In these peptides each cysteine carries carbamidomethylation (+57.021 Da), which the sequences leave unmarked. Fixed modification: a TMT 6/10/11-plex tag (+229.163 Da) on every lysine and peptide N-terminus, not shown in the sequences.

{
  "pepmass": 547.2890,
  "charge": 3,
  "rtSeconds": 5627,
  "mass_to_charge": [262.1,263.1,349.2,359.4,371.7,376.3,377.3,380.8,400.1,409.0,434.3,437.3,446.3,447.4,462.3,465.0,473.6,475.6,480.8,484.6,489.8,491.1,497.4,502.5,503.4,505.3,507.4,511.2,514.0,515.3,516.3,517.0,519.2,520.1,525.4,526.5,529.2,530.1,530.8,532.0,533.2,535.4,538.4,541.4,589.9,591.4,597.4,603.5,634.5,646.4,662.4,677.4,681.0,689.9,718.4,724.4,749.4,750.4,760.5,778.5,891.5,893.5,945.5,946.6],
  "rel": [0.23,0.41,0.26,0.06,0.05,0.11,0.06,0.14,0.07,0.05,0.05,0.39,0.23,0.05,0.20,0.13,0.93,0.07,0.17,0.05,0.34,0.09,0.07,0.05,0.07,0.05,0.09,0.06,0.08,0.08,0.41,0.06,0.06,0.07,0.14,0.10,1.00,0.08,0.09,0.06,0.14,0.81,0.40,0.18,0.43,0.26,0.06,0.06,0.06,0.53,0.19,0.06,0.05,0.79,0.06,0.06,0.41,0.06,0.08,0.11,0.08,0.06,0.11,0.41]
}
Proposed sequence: ASGMTTLSAELSSR, 0.99
Molecular formula: C64[13C]4H119N18[15N]O25S | Backbone bonds with an ion: 9 of 13 | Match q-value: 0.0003 | From protein: Runt-related transcription factor 1 (RUNX1, Q01196) | Residues: 280-293 | Organism: Homo sapiens | Stretches of unproven order: A1-M4, S13-R14
Marked peaks:
m/z 262.1: y2
m/z 349.2: y3
m/z 437.3: b7-H2O++
m/z 446.3: b7++
m/z 462.3: y4
m/z 480.8: b8-H2O++
m/z 489.8: b8++
m/z 516.3: b9-H2O++
m/z 525.4: b9++
m/z 533.2: y10++
m/z 541.4: precursor-H2O+++
m/z 589.9: b10++
m/z 591.4: y5
m/z 646.4: b11++
m/z 662.4: y6
m/z 677.4: b5
m/z 689.9: b12++
m/z 724.4: b13-H2O++
m/z 749.4: y7
m/z 760.5: b6-H2O
m/z 778.5: b6
m/z 891.5: b7
m/z 945.5: y9-H2O

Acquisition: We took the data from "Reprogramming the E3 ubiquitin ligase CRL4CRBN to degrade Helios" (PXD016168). Sample organism: Homo sapiens. Sample details: run type: fraction series; strain: Jurkat; material: cells; health: T-cell acute lymphoblastic leukemia cell line; time: 4 hours; tmt channels: vehicle (DMSO) x3, ALV1 1 µM, ALV2 1 µM; fraction: 13. Proteolysis: trypsin. MS/MS on Orbitrap Fusion Lumos, fragmentation by CID. Fragment m/z values are accurate only to about 0.5.